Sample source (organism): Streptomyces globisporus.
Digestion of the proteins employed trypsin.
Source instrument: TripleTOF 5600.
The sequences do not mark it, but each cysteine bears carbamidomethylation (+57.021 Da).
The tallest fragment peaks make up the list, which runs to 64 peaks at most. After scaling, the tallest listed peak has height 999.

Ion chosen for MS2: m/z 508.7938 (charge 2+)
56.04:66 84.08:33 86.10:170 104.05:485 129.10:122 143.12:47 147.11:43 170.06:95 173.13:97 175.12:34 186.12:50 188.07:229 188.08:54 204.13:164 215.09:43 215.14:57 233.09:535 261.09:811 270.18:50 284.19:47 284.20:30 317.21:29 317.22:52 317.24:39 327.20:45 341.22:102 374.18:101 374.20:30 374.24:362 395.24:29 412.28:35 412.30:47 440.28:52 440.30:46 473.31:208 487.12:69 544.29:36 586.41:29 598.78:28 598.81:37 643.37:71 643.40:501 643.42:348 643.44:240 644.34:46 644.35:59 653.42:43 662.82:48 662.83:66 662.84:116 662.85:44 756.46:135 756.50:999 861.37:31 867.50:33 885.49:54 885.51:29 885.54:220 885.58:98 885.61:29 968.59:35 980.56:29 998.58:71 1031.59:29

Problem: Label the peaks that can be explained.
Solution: y1 +K (147.11); y2 +G (204.13); y3 +L (317.22); y4 +G (374.24); y5 +V (473.31); y7 +GL (643.42); y8 +L (756.50); y9 +E (885.54); b2 +ME (261.09); b3 +L (374.18); a2 (233.09); Imm-L/I (86.10); Imm-M (104.05)

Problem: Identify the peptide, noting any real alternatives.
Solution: MELGLVGLGK
Match probability: 99%
Other candidates: -

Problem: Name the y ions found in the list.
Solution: y1, y2, y3, y4, y5, y7, y8 and y9.

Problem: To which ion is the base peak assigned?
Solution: The m/z 756.50 peak is y8, meaning the last 8 residues (LGLVGLGK), charge 1+.

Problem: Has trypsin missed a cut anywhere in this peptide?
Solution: It has none.